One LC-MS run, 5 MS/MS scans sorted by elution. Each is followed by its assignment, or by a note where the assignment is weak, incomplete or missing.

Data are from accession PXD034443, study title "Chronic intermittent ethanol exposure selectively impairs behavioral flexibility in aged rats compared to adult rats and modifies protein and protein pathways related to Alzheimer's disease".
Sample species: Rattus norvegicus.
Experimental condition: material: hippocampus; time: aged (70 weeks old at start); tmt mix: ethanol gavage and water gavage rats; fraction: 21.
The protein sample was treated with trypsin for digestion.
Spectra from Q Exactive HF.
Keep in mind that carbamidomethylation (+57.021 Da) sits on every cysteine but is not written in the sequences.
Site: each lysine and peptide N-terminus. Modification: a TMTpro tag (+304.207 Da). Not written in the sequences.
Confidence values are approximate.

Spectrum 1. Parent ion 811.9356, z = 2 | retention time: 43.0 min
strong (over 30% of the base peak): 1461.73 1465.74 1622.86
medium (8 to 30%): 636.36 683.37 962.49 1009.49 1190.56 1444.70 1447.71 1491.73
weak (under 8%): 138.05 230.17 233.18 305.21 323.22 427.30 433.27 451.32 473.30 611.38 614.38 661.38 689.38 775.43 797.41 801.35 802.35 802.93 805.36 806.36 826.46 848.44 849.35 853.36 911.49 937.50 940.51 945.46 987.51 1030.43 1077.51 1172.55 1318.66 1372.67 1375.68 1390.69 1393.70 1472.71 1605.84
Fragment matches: 451.32 y1 +K; 614.38 y2 +Y; 848.44 y4 +PD[Cation:Na]; 962.49 y5 +N; 1077.51 y6 +D; 433.27 b1 +Q; 661.38 b3 +ID; 775.43 b4 +N; 1009.49 b6 +PD[Cation:Na]; 1172.55 b7 +Y; 945.46 y5-NH3; 802.93 parent-H2O 2+; 1622.86 parent; 305.21 whole tag
Proposed sequence: QIDNPDYK + a sodium ion in place of a proton (+21.982 Da) (site open), 40%
Neutral mass: 1621.857 Da

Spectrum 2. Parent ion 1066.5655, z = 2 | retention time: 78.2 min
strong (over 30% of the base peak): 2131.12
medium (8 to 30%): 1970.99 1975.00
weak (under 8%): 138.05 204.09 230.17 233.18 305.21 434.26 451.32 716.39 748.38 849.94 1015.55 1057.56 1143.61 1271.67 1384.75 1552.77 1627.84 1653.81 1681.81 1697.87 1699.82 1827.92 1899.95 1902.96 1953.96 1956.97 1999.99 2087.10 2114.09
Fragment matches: 451.32 y1 +K; 716.39 y3 +NE[Cation:Na]; 1015.55 y5 +WI; 1143.61 y6 +Q; 1271.67 y7 +Q; 1384.75 y8 +L; 1627.84 y10 +NE; 849.94 y11 2+ +A; 434.26 b1 +E; 748.38 b4 +ANE; 1681.81 b11; 1653.81 a11; 1057.56 parent-H2O 2+; 305.21 whole tag
Proposed sequence: EANELQQWINEK with a sodium ion in place of a proton (+21.982 Da); the site is not settled, 40%
Neutral mass: 2131.116 Da

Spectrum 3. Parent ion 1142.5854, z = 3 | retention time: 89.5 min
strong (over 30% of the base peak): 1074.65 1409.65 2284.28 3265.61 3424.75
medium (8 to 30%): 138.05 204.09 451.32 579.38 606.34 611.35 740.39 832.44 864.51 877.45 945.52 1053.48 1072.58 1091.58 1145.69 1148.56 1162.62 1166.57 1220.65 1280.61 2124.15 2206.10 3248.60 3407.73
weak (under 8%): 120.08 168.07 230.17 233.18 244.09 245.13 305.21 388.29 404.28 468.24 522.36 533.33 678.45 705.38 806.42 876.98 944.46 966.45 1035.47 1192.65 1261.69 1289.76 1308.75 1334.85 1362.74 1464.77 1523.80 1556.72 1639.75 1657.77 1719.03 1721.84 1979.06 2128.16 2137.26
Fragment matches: 451.32 y1 +K; 579.38 y2 +Q; 678.45 y3 +V; 864.51 y5 +GE; 1074.65 y7 +PI; 1145.69 y8 +A; 1308.75 y9 +Y; 404.28 b1 +V; 533.33 b2 +E; 705.38 b4 +GD; 806.42 b5 +T; 966.45 b6 +C; 1053.48 b7 +S; 1166.57 b8 +L; 1280.61 b9 +N; 1409.65 b10 +E; 1556.72 b11 +F; 1657.77 b12 +T; 1035.47 b7-H2O; 1148.56 b8-H2O; 1639.75 b12-H2O; 3424.75 parent; 120.08 immonium F; 305.21 whole tag
Proposed sequence: VEGDTCSLNEFTITGSTYAPIGEVQK as its M+1 isotope, 99%
Explained intensity: 38%
Bond coverage: 18 of 25
Neutral mass: 3424.734 Da (M+1 peak)
Order taken from the database: G3-D4, I13-T17, P20-I21, G22-E23

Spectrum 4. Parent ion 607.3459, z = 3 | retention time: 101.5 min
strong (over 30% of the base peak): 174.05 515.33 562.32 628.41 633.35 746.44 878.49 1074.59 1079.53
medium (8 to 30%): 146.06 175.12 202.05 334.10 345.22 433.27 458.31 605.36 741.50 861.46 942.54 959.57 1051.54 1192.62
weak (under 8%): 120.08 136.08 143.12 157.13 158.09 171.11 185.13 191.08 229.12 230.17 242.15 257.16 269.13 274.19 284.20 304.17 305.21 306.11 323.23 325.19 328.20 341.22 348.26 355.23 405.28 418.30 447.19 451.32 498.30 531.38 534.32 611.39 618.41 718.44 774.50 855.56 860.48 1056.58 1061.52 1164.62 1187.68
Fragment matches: 175.12 y1 +R; 274.19 y2 +V; 345.22 y3 +A; 458.31 y4 +L; 515.33 y5 +G; 628.41 y6 +L; 741.50 y7 +L; 959.57 y8 +W[Dioxidation]; 1074.59 y9 +D; 1187.68 y10 +I; 433.27 b1 +Q; 562.32 b2 +E; 633.35 b3 +A; 746.44 b4 +I; 861.46 b5 +D; 1079.53 b6 +W[Dioxidation]; 1192.62 b7 +L; 158.09 y1-NH3; 257.16 y2-NH3; 328.20 y3-NH3; 498.30 y5-NH3; 611.39 y6-NH3; 942.54 y8-NH3; 1056.58 y9-H2O; 1061.52 b6-H2O; 405.28 a1; 534.32 a2; 605.36 a3; 718.44 a4; 1051.54 a6; 1164.62 a7; 143.12 int(LG-CO); 157.13 int(AI-CO); 171.11 int(LG); 185.13 int(AI); 229.12 int(ID); 242.15 int(GLA); 284.20 int(LLG); 306.11 int(DW[Dioxidation]-CO); 334.10 int(DW[Dioxidation]); 341.22 int(GLAV); 355.23 int(LGLA); 447.19 int(IDW[Dioxidation]); 305.21 whole tag
Proposed sequence: QEAIDW[Dioxidation]LLGLAVR, 90%
Explained intensity: 82%
Bond coverage: 12 of 12
Neutral mass: 1819.016 Da
Order taken from the database: none

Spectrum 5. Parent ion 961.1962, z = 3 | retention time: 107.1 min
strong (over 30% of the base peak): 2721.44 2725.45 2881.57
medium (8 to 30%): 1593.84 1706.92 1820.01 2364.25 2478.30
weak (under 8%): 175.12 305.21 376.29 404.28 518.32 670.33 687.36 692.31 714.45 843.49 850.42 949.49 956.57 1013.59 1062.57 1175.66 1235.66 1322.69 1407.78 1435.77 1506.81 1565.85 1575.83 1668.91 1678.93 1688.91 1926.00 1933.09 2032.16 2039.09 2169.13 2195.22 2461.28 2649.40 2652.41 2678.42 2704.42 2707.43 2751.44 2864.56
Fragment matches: 175.12 y1 +R; 687.36 y5; 850.42 y6 +Y; 949.49 y7 +V; 1062.57 y8 +I; 1175.66 y9 +L; 1926.00 y17; 2039.09 y18 +I; 2364.25 y21 +PVE; 2478.30 y22 +N; 404.28 b1 +V; 518.32 b2 +N; 714.45 b4 +PV; 843.49 b5 +E; 956.57 b6 +I; 1013.59 b7 +G; 1235.66 b9 +AE[Cation:Na]; 1322.69 b10 +S; 1435.77 b11 +L; 1506.81 b12 +A; 1593.84 b13 +S; 1706.92 b14 +L; 1820.01 b15 +L; 1933.09 b16 +I; 2032.16 b17 +V; 2195.22 b18 +Y; 670.33 y5-NH3; 2461.28 y22-NH3; 1575.83 b13-H2O; 1688.91 b14-H2O; 376.29 a1; 1407.78 a11; 1565.85 a13; 1678.93 a14; 2881.57 parent; 305.21 whole tag
Proposed sequence: VNPVEIGAESLASLLIVYPWTQR, carrying a sodium ion in place of a proton (+21.982 Da) at an undetermined site, 90%
Neutral mass: 2880.567 Da